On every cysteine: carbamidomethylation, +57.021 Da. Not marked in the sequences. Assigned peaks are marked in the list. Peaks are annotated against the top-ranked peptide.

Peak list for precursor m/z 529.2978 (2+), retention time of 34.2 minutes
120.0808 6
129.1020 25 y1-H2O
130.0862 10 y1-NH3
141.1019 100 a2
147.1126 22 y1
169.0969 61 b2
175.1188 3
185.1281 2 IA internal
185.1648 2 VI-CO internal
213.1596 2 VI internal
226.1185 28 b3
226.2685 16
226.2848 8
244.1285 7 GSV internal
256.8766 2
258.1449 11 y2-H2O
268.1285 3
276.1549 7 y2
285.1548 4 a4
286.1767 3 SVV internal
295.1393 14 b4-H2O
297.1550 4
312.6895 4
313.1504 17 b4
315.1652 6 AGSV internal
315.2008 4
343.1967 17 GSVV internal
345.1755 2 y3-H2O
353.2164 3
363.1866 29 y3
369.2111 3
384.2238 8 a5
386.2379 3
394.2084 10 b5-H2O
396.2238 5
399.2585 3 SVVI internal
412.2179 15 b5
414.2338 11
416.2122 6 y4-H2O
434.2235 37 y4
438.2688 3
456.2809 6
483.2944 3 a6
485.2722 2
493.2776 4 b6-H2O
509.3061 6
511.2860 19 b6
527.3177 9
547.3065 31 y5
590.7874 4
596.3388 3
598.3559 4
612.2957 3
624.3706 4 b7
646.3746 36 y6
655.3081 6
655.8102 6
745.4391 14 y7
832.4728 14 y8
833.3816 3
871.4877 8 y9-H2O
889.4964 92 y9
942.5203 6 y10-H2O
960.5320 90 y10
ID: PAGSVVIASEK (0.99)
Modified residues: none
Precursor error: -0.5 ppm
Bond coverage: 10 of 10
Source protein: isoleucine--tRNA ligase (CHLRE_16g651750v5, A8J9F3)
Organism: Chlamydomonas reinhardtii
Precursor neutral mass: 1056.581 Da
Order not shown by the fragments: none

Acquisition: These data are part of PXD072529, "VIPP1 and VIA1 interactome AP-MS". Species listed for the study: Synechocystis sp. PCC 6803 and Chlamydomonas reinhardtii. Conditions of this sample: extract: co-immunoprecipitation eluate, in-gel trypsin digest. Enzymatic digestion was performed using trypsin. Method used for fragmentation: HCD.